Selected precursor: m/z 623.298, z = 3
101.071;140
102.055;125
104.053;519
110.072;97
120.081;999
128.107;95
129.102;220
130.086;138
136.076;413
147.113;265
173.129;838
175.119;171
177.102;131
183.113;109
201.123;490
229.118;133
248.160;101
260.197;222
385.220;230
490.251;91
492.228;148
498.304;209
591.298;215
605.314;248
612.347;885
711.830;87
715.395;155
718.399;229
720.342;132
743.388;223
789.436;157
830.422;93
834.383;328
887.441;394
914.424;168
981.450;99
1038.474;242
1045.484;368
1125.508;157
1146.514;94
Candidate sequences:
- RIDINMSGFNETDDLK (confident, 99%)
PTMs: none; Calculated monoisotopic mass: 1866.8782 Da; Intensity explained: 65%; Bond coverage: 12 of 15; Protein's organism: Homo sapiens; Neutral mass: 1866.872 Da; Order not shown by the fragments: R1-D3
Fragment ions: y1 +K (147.113); y2 +L (260.197); y4 +DD (490.251); y5 +T (591.298); y6 +E (720.342); y7 +N (834.383); y8 +F (981.450); y9 +G (1038.474); y10 +S (1125.508); b3 +RID (385.220); b4 +I (498.304); b5 +N (612.347); b6 +M (743.388); b7 +S (830.422); b8 +G (887.441); y1-H2O (129.102); y1-NH3 (130.086); a6 (715.395); internal ID-CO (201.123); internal ID (229.118); Imm-E (102.055); Imm-M (104.053); Imm-F (120.081)

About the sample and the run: Origin (species): Homo sapiens. Recorded for this sample: material: saliva; clinical group: healthy; fraction: 6. Dissociation method: HCD.